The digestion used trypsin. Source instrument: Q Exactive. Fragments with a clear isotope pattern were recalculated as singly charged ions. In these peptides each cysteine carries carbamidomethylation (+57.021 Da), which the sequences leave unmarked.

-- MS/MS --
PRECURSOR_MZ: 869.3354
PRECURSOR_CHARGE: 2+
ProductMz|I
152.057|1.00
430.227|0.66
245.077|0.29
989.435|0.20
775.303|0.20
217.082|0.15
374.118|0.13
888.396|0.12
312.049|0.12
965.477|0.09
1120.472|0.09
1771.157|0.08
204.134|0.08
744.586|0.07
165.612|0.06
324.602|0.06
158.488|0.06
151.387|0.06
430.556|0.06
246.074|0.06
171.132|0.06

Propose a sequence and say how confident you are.
* DEEEDMTLDDDPEGK (99%)

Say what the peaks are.
y4 (430.23), b2 (245.08), y9 (989.44), y7 (775.30), a2 (217.08), b3 (374.12), y8 (888.40), y10 (1120.47), y2 (204.13)

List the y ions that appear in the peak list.
y2, y4, y7, y8, y9 and y10.

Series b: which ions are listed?
b2 and b3.

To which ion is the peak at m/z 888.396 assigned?
m/z 888.396 represents y8, namely the last 8 residues (LDDDPEGK), charge 1+.

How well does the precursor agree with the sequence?
Theoretical m/z = 869.3358, thus error = -0.5 ppm.